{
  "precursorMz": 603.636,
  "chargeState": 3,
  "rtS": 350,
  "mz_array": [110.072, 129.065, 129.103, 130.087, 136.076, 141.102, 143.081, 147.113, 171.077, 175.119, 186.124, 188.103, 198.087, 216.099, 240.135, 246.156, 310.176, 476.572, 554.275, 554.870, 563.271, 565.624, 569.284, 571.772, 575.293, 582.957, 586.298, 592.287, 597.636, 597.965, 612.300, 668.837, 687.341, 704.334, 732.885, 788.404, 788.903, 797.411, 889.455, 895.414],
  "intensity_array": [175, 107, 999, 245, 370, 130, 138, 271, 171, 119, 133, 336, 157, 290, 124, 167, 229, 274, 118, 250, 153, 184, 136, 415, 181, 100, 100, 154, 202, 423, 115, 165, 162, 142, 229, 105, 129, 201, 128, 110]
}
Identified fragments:
147.113,y1 +K
310.176,y2 +Y
575.293,y4 +HQ
704.334,y5 +E
889.455,y6 +K(cam)
612.300,y9^2+ +NYG
668.837,y10^2+ +L
732.885,y11^2+ +K
797.411,y12^2+ +E
565.624,y13^3+ +T
216.099,b2 +NT
129.103,y1-18
130.087,y1-17
788.404,y12-18^2+
788.903,y12-17^2+
198.087,b2-18
188.103,a2
597.636,prec-18^3+
597.965,prec-17^3+
110.072,immonium H
136.076,immonium Y
Possible peptides: {"NTEKLNYGK(cam)EHQYK": "tentative, 60%", "something else": "tentative, 40%"}

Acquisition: The biological material was derived from Homo sapiens. Recorded for this sample: strain: LN308 glioblastoma cell line; material: conditioned medium (secretome); medium: serum-free DMEM; extract: ethanol-precipitated proteins, tryptic digest. Enzyme: trypsin. Spectra were acquired by HCD fragmentation; the instrument was Q Exactive.